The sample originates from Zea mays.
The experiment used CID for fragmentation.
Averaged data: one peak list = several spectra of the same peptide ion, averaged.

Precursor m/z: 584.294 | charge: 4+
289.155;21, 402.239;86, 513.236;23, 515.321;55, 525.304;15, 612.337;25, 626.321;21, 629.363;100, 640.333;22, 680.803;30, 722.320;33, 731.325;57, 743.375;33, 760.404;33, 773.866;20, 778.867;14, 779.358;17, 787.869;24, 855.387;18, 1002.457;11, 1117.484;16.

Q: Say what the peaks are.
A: 289.155 [y2 +NR], 402.239 [y3 +L], 515.321 [y4 +I], 629.363 [y5 +N], 760.404 [y6 +M], 513.236 [b4], 626.321 [b5 +I], 855.387 [b7 +ND], 1002.457 [b8 +F], 1117.484 [b9 +D], 680.803 [b11²⁺ +KD], 731.325 [b12²⁺ +T], 787.869 [b13²⁺ +I], 612.337 [y5-NH3], 743.375 [y6-NH3], 722.320 [b12-H2O²⁺], 778.867 [b13-H2O²⁺], 779.358 [b13-NH3²⁺]

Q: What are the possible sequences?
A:
  DFLHINDFDKDTIMNILNR	near certain